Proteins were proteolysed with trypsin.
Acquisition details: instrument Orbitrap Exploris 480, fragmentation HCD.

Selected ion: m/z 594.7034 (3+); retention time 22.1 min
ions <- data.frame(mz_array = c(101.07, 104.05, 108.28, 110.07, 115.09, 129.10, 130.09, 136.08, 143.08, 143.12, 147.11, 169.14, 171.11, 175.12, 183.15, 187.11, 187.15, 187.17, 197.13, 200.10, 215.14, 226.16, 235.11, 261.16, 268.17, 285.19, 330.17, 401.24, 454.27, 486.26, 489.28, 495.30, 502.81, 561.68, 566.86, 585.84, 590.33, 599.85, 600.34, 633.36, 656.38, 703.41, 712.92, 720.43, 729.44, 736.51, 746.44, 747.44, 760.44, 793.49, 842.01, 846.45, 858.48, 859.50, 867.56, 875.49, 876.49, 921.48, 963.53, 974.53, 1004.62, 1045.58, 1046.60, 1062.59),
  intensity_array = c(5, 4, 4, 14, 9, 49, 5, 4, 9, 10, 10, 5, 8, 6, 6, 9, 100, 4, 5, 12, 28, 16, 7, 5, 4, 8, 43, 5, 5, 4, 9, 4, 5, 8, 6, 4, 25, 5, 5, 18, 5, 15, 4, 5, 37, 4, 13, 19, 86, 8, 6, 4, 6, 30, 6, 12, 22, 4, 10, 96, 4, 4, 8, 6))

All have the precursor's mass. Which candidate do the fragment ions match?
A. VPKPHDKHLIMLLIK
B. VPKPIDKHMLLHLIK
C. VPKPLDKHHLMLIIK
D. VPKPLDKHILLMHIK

VPKPIDKHMLLHLIK, choice B. Ion matches (b and y): 6 for A, 12 for B, 10 for C and 9 for D.

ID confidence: 0.99
Annotated peaks:
M immonium 104.05
H immonium 110.07
y1-H2O 129.10
y1-NH3 130.09
y1 147.11
a2 169.14
y3^2+ 187.15
b2 197.13
int KPID 454.27
y8^2+ 502.81
y14^3+ 561.68
y9^2+ 566.86
b6-NH3 633.36
y12-H2O^2+ 720.43
y12^2+ 729.44
y6 736.51
y13^2+ 793.49
y14^2+ 842.01
y7 867.56
y8 1004.62
b9 1046.60